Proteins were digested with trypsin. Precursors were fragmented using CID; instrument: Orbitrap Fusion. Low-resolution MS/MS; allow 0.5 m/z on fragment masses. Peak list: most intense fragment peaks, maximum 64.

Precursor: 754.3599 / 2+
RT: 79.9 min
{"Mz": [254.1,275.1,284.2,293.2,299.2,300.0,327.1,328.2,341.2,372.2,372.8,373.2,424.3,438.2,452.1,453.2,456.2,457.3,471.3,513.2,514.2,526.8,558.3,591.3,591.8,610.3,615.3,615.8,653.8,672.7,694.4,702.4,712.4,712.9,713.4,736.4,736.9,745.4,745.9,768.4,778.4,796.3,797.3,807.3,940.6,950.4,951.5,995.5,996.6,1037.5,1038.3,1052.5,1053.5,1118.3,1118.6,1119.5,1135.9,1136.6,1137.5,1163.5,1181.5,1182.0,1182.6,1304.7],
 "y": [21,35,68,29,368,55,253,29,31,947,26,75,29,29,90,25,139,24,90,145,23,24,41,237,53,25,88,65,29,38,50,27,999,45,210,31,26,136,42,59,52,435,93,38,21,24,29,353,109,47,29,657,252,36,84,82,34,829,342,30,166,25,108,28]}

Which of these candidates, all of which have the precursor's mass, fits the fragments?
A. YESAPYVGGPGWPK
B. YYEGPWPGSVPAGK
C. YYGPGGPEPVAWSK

Best fit: B
Matched b and y fragment ions: 3 for A, 21 for B and 6 for C.

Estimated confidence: 0.99
Fragment annotation:
m/z 275.1: y3
m/z 299.2: a2
m/z 327.1: b2
m/z 372.2: y4
m/z 438.2: b3-H2O
m/z 456.2: b3
m/z 457.3: b3 13C
m/z 471.3: y5
m/z 513.2: b4
m/z 514.2: b4 13C
m/z 526.8: y11²⁺
m/z 558.3: y6
m/z 591.3: y12²⁺
m/z 610.3: b5
m/z 615.3: y7
m/z 694.4: y8-H2O
m/z 712.4: y8
m/z 745.4: prec-H2O²⁺
m/z 768.4: a6
m/z 778.4: b6-H2O
m/z 796.3: b6
m/z 797.3: b6 13C
m/z 950.4: b8
m/z 995.5: y10
m/z 996.6: y10 13C
m/z 1037.5: b9
m/z 1052.5: y11
m/z 1053.5: y11 13C
m/z 1118.6: b10-H2O
m/z 1136.6: b10
m/z 1137.5: b10 13C
m/z 1163.5: y12-H2O
m/z 1181.5: y12
m/z 1304.7: b12